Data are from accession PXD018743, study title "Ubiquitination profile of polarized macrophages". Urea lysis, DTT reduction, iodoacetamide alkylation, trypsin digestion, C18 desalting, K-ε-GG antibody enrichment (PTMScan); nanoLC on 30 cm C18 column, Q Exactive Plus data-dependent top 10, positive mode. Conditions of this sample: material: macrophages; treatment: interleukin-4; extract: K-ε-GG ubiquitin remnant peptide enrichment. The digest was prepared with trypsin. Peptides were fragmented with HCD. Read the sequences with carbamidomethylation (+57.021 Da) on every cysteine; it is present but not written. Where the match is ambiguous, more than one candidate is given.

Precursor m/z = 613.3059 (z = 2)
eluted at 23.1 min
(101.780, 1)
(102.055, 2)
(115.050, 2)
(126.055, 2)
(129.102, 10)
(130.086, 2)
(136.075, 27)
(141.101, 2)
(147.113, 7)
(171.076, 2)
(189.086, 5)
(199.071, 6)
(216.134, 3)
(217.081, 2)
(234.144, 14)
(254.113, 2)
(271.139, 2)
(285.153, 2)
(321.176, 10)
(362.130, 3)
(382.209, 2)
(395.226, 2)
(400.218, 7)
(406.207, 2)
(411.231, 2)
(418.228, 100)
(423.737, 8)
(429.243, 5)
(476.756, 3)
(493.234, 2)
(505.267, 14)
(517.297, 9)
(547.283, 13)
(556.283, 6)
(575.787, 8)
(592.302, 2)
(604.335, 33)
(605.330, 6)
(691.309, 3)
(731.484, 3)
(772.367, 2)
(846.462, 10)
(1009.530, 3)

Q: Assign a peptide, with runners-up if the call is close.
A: ESYK(gg)SVPSSK [0.99]

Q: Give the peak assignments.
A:
mz,ion
102.055,a1
129.102,y1-H2O
130.086,y1-NH3
136.075,imm(Y)
147.113,y1
189.086,a2
199.071,b2-H2O
216.134,y2-H2O
217.081,b2
234.144,y2
321.176,y3
362.130,b3-H2O
400.218,y4-H2O
406.207,int. YK(gg)
411.231,int. K(gg)SV-H2O
418.228,y4
423.737,y7^2
429.243,int. K(gg)SV
505.267,y8^2
517.297,y5
691.309,b5-H2O
846.462,y7
1009.530,y8